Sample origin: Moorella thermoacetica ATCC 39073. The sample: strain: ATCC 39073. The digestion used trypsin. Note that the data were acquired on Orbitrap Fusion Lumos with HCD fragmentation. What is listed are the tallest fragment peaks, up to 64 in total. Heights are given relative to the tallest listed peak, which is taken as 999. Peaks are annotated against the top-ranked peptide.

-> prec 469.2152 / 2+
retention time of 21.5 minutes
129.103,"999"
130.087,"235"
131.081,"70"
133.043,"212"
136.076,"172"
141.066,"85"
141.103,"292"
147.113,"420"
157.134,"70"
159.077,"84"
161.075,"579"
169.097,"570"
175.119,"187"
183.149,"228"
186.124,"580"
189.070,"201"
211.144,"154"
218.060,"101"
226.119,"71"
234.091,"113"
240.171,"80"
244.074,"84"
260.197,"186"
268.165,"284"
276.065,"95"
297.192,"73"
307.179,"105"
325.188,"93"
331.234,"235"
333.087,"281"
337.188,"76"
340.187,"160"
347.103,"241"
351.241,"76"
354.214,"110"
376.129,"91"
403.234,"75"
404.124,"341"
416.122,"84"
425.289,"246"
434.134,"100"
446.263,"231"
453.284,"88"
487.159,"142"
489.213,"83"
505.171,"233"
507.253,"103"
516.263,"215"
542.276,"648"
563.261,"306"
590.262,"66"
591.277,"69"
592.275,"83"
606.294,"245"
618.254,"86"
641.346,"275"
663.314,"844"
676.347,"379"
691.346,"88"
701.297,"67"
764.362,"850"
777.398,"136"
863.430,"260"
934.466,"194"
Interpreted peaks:
| m/z | ion |
|---|---|
| 175.12 | y1 +R |
| 403.23 | y3 +VE |
| 563.26 | y4 +C[Carbamidomethyl] |
| 676.35 | y5 +L |
| 777.40 | y6 +T |
| 244.07 | b2-18 |
| 133.04 | a1 |
| 234.09 | a2 |
Ranking:
1) C[Carbamidomethyl]TLC[Carbamidomethyl]VER - 90%
Formula: C36H64N12O13S2 | Theoretical neutral mass: 936.4157 Da | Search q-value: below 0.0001 | Observed mass: 936.416 Da
Likely co-fragmented peptide: GMGKPAVTGC[Carbamidomethyl]DAIK [z=3] - y1 147.11, b2 189.07, y2 260.20, y3 331.23, y4 446.26, b6 542.28, y5 606.29, b7 641.35, y6 663.31, y7 764.36, y8 863.43, y9 934.47